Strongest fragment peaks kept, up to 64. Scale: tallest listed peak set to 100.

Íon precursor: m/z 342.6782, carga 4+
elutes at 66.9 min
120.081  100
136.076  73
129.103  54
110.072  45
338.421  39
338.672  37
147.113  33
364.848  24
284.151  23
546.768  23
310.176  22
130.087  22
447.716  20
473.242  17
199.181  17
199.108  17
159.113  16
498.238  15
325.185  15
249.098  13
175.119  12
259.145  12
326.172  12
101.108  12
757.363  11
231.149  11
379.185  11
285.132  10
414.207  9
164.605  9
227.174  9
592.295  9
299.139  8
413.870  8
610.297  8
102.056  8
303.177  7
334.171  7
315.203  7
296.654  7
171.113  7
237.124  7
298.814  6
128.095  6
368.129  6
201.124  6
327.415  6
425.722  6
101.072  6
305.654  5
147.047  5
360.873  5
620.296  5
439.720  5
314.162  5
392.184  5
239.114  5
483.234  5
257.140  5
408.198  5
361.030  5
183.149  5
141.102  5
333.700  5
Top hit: KFPTHFHYYK
How sure: confident, 99%
PTMs: none
Chemical formula: C69H90N16O14
Calculated mass: 1366.6822 Da
Intensity explained: 70%
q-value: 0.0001
Protein match: Casein kinase I homolog HRR25 (HRR25, P29295)
Residues: 343-352
Taxon: Saccharomyces cerevisiae
Neutral mass: 1366.684 Da
Order not shown by the fragments: none
Explained peaks:
- 101.11: a1
- 110.07: imm. H
- 120.08: imm. F
- 129.10: y1-18
- 130.09: y1-17
- 136.08: imm. Y
- 147.11: y1
- 171.11: int(PT-28)
- 199.11: int(PT)
- 237.12: y3(2+)
- 239.11: int(TH)
- 259.15: b2-17
- 298.81: y6(3+)
- 305.65: y4(2+)
- 310.18: y2
- 338.42: prec-17(4+)
- 338.67: prec-17(4+) 13C
- 364.85: y8(3+)
- 379.19: y5(2+)
- 413.87: y9(3+)
- 414.21: y9(3+) 13C
- 439.72: b7-17(2+)
- 447.72: y6(2+)
- 473.24: y3
- 483.23: int(FPTH)
- 498.24: y7(2+)
- 546.77: y8(2+)
- 610.30: y4
- 620.30: y9(2+)
- 757.36: y5

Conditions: This sample is of Saccharomyces cerevisiae origin. Conditions of this sample: treatment: anti-FLAG pull-down (bait Xrn1-FLAG); extract: SDS-PAGE in-gel tryptic digest. Digestion protease: trypsin. Spectra were acquired by HCD fragmentation; the instrument was Q Exactive.